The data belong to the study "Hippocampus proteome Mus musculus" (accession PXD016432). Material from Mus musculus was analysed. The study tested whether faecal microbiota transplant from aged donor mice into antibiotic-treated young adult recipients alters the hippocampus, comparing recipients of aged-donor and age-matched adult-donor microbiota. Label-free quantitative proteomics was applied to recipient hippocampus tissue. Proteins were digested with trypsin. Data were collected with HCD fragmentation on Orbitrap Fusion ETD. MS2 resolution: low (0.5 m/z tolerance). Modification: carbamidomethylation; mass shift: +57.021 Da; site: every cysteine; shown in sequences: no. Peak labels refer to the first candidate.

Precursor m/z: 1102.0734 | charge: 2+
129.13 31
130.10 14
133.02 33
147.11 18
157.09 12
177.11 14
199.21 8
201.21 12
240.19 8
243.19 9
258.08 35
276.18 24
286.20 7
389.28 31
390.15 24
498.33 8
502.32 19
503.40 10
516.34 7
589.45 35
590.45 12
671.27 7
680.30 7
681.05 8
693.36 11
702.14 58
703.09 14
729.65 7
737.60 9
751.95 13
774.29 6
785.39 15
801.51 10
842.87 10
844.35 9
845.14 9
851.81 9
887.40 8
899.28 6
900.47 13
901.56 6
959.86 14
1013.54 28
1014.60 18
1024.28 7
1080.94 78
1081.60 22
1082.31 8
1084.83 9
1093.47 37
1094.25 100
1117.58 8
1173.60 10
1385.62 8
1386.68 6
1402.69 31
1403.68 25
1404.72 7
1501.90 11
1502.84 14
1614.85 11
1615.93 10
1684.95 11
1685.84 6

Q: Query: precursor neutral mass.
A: Applying (m/z − 1.00728) × 2 yields 2202.132 Da.

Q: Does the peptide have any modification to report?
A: Yes, this peptide carries carbamylation on the N-terminus.

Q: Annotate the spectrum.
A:
* 147.11 = y1+
* 276.18 = y2+
* 389.28 = y3+
* 502.32 = y4+
* 589.45 = y5+
* 801.51 = y7+
* 959.86 = y16++
* 1024.28 = y17++
* 157.09 = b1+
* 286.20 = b2+
* 516.34 = b4+
* 785.39 = b6+
* 900.47 = b7+
* 1013.54 = b8+
* 1173.60 = b9+
* 1402.69 = b11+
* 702.14 = b11++
* 1614.85 = b13+
* 498.33 = b4-H2O+
* 1385.62 = b11-NH3+
* 129.13 = a1+
* 258.08 = a2+
* 1093.47 = prec-H2O++
* 590.45 = y5+ M+1
* 901.56 = b7+ M+1
* 1014.60 = b8+ M+1
* 1386.68 = b11-NH3+ M+1
* 1403.68 = b11+ M+1
* 1615.93 = b13+ M+1

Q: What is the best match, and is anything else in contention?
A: [Carbamyl]-IETELRDICNDVLSLLEK - 85% / anything else - 15%

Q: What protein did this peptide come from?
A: 14-3-3 protein zeta/delta (Ywhaz, P63101), residues 86 to 103.

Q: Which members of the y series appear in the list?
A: y1, y2, y3, y4, y5, y7, y16 and y17.

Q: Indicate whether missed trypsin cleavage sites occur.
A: Yes; the enzyme missed 1, after R6.

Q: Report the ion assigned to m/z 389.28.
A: The ion at m/z 389.28 is y3+, corresponding to the last 3 residues (LEK), charge 1+.